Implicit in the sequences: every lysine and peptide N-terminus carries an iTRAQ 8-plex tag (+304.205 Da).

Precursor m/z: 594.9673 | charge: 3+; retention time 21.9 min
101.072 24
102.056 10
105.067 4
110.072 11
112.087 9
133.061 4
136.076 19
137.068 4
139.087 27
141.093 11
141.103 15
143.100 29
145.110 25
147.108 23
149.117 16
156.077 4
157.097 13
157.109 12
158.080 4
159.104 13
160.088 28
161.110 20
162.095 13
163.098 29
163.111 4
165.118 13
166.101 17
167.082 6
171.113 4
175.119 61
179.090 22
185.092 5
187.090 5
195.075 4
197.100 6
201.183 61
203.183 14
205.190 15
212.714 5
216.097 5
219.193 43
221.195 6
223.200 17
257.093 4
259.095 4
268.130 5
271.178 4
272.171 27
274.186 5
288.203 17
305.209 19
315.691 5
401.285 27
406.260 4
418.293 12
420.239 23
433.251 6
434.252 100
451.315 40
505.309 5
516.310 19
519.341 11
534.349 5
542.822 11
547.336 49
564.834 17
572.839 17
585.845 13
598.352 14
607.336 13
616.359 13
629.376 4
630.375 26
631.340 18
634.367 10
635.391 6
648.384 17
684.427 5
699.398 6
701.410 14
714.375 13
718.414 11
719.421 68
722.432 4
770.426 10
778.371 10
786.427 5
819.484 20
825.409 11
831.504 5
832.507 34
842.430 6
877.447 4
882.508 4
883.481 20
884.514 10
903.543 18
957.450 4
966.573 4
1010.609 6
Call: ELSQDQM[+15.9949]DDILR - 99%
Calculated mass: 1781.8772 Da; Matched intensity: 28%; Bonds covered: 10 of 11; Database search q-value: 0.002; Source protein: Sodium/potassium-transporting ATPase subunit alpha (A0A3Q1G984); Residues the ladder does not order: Q4-D5
Assigned peaks: 101.07 = immonium Q | 102.06 = immonium E | 112.09 = immonium R-NH3 | 157.11 = y1-H2O | 175.12 = y1 | 271.18 = y2-NH3 | 288.20 = y2 | 305.21 = intact tag | 401.29 = y3 | 406.26 = a1 | 434.25 = b1 | 516.31 = y4 | 519.34 = a2 | 547.34 = b2 | 616.36 = b3-H2O | 631.34 = y5 | 634.37 = b3 | 714.38 = y6-CH4SO | 778.37 = y6 | 842.43 = y7-CH4SO | 877.45 = b5

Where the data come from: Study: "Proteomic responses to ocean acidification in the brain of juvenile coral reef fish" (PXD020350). Material from Acanthochromis polyacanthus was analysed. Experimental condition: material: whole brain; time: juvenile, 5 weeks old; extract: protein, tryptic peptides, SCX fractionated; mixed channels: control and elevated CO2 (short-term, long-term, inter-generational) for sensitive and tolerant parental phenotypes. The digesting enzyme was trypsin. The instrument was Q Exactive HF.